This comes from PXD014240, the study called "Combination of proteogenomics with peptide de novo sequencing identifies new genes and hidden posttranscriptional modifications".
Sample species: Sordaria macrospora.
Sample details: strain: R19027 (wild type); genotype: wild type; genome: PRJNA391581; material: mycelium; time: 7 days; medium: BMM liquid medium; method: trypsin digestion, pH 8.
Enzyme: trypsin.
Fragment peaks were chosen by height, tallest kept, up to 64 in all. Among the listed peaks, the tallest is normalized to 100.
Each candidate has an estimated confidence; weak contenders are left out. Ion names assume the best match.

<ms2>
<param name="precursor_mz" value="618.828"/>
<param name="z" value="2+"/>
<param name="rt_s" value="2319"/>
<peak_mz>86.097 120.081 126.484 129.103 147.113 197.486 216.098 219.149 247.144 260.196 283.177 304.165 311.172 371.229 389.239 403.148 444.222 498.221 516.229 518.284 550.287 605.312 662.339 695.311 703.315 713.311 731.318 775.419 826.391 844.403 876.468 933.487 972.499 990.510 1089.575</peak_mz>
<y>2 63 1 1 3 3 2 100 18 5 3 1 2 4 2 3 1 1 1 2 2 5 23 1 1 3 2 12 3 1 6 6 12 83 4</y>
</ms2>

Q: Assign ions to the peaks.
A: 147.113 y1 +K, 260.196 y2 +L, 389.239 y3 +E, 518.284 y4 +E, 605.312 y5 +S, 662.339 y6 +G, 775.419 y7 +I, 876.468 y8 +T, 933.487 y9 +G, 990.510 y10 +G, 1089.575 y11 +V, 247.144 b2 +FV, 304.165 b3 +G, 129.103 y1-18, 371.229 y3-18, 972.499 y10-18, 444.222 b5-18, 219.149 a2, 216.098 GGT internal, 403.148 GSEE internal, 86.097 immonium L/I, 120.081 immonium F

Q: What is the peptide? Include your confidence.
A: FVGGTIGSEELK (confidence 99%)